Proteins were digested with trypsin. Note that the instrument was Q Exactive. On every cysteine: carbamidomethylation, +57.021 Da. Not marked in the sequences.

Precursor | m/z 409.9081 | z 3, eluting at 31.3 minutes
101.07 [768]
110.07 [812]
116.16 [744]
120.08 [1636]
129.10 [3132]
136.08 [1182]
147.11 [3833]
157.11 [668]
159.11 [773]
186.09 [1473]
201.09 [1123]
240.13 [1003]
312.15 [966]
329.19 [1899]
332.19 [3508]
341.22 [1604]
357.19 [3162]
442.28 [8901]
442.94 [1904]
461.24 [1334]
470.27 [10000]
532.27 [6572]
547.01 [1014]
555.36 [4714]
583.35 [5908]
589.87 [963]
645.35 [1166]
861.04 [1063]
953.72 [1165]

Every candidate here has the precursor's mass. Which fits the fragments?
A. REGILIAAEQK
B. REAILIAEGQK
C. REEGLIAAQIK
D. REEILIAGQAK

Best fit: B
Matching b and y ions: 1 for A, 8 for B, 1 for C and 1 for D.

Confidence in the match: confident, 99%
Assignments: b(4) at 470.27, a(4) at 442.28, y(5) at 532.27, b(5) at 583.35, a(5) at 555.36, y(1) at 147.11, y(3) at 332.19, b(3) at 357.19, y(1)-H2O at 129.10, a(3) at 329.19, int. GQ at 186.09, y(4) at 461.24, y(6) at 645.35, int. EA at 201.09, imm Q at 101.07